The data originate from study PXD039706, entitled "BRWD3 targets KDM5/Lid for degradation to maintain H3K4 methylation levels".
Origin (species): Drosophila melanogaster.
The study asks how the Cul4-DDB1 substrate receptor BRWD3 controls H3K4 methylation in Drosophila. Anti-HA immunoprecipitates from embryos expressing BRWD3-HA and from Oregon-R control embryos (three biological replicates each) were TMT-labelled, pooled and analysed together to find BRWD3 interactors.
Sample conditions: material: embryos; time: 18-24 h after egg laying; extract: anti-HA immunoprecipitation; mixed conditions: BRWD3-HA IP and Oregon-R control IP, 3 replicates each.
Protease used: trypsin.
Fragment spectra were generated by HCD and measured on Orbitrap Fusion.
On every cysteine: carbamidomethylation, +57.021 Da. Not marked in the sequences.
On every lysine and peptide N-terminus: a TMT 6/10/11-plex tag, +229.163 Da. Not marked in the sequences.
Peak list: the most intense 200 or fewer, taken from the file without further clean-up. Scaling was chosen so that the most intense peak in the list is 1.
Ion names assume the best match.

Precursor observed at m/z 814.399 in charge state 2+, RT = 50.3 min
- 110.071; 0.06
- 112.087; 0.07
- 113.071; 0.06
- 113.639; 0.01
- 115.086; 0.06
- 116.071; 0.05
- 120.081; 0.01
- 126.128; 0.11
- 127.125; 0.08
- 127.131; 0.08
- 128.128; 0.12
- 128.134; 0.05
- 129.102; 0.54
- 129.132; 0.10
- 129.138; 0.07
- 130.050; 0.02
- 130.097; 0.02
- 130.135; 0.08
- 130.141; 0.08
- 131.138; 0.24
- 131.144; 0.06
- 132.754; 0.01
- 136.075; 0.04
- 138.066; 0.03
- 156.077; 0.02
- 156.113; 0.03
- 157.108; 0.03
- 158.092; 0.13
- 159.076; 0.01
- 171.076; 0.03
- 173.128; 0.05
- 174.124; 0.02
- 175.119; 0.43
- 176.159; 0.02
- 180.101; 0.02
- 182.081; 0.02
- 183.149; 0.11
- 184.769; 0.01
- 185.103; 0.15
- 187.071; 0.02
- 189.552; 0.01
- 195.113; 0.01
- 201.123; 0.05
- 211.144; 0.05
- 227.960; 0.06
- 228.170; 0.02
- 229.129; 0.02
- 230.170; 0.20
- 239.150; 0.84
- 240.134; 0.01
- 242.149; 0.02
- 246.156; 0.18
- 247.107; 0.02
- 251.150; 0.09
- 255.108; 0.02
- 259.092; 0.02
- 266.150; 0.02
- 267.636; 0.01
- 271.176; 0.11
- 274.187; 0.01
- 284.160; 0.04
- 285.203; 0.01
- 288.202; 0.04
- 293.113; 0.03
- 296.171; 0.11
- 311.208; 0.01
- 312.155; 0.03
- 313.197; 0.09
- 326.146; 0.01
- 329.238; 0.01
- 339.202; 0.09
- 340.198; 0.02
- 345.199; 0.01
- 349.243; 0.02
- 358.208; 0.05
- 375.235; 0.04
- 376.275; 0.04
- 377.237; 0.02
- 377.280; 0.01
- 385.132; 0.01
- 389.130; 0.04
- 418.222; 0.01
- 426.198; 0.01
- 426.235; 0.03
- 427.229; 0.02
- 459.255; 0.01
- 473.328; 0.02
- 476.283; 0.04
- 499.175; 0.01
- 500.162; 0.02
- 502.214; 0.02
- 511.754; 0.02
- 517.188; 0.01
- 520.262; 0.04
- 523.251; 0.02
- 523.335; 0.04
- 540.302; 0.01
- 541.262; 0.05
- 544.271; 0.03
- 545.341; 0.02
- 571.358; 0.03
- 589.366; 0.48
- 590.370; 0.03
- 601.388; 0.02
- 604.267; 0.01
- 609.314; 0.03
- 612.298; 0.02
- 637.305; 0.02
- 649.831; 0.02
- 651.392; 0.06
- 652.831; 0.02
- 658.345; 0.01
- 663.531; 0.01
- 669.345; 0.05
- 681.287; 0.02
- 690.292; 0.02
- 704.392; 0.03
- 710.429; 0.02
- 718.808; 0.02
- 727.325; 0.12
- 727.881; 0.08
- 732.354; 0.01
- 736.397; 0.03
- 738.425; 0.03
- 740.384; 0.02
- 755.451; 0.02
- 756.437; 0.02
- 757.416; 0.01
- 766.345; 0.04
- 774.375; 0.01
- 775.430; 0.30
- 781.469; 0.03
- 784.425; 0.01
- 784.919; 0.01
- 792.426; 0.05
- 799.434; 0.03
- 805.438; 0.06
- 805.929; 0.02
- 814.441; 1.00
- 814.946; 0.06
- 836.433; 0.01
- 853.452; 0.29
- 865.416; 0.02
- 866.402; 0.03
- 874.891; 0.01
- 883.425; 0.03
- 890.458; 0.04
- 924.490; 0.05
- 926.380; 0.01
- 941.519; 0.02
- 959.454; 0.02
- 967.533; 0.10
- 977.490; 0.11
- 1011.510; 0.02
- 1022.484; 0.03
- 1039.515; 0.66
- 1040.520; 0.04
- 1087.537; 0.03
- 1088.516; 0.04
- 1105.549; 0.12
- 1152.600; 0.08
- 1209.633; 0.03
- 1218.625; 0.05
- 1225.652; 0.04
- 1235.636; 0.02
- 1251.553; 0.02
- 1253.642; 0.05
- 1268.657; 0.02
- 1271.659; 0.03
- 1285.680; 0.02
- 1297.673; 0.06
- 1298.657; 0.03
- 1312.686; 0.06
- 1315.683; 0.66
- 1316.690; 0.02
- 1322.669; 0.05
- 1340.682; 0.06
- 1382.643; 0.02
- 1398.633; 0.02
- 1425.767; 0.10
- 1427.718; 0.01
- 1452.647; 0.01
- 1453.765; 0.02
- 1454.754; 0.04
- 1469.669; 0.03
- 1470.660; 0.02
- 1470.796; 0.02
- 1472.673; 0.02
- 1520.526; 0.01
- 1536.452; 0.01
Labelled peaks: 175.12 is y1 +R, 246.16 is y2 +A, 774.38 is y7, 959.45 is y9 +AN, 1251.55 is y11 +YE, 377.24 is b1 +F, 540.30 is b2 +Y, 669.35 is b3 +E, 740.38 is b4 +A, 1039.52 is b7 +NGQ, 1382.64 is b10 +VED, 157.11 is y1-18, 158.09 is y1-17, 229.13 is y2-17, 1022.48 is b7-17, 349.24 is a1, 1011.51 is a7, 112.09 is Imm-R-17, 120.08 is Imm-F, 136.08 is Imm-Y, 230.17 is whole tag, 126.13 is reporter ion, 127.13 is reporter ion, 127.13 is reporter ion, 128.13 is reporter ion, 128.13 is reporter ion, 129.13 is reporter ion, 129.14 is reporter ion, 130.14 is reporter ion, 130.14 is reporter ion, 131.14 is reporter ion, 131.14 is reporter ion, 1040.52 is b7 isotope
Putative peptide: FYEANGQVEDAR
Match confidence: 0.99
Lower-ranked matches: -
Formula: C68[13C]4H107N18[15N]O24
Theoretical neutral mass: 1626.7841 Da
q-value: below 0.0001
Source protein: Pre-mRNA-splicing factor syf1 homolog (fand, A1Z9G2)
Organism: Drosophila melanogaster
Observed mass: 1626.783 Da
Residues the ladder does not order: G6-Q7, V8-D10